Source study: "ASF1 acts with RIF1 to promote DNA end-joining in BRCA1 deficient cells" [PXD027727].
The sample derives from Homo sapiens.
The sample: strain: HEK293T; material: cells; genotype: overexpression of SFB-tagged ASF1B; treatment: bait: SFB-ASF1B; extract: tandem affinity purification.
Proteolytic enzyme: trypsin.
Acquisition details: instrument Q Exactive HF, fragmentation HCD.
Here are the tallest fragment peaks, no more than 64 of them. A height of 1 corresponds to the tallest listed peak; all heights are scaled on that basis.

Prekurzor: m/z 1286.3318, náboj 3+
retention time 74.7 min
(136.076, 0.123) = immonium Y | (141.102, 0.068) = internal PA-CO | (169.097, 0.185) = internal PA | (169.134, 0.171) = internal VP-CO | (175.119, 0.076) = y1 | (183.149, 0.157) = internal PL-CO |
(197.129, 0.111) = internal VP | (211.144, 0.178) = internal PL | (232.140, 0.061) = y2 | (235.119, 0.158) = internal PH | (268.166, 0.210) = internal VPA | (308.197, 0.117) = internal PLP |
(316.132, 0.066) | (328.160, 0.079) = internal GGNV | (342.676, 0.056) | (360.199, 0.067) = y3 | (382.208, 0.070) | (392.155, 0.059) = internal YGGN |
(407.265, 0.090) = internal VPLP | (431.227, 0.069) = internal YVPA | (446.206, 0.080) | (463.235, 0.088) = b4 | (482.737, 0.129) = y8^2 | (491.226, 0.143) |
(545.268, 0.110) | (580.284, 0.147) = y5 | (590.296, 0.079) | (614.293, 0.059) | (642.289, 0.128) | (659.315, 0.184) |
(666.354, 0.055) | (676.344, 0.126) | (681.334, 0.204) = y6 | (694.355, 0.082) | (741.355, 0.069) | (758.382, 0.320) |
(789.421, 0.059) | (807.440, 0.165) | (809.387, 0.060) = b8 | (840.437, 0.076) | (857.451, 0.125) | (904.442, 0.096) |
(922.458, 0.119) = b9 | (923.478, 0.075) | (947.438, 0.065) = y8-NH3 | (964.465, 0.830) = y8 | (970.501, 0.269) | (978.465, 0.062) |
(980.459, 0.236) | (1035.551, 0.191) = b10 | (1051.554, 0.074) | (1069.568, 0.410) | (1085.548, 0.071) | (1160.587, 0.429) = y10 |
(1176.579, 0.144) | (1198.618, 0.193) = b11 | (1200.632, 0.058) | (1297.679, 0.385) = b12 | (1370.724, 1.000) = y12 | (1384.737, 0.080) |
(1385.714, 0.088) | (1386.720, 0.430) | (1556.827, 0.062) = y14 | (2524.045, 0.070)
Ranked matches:
* IDPHTGTSILYVPAVYGGNVVM(+15.99)SVPLPVPWTGYQGR - 0.90
Formula: C178H270N44O50S
Calculated mass: 3855.9658 Da
Intensity explained: 58%
Bonds covered: 15 of 35
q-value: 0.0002
From protein: Probable helicase with zinc finger domain (HELZ, P42694)
Organism: Homo sapiens
Order not fixed by the main ion series: I1-H4, T5-S8, P13-M22, S23-V24, P25-L26, P27-V28, P29-W30, G32-Y33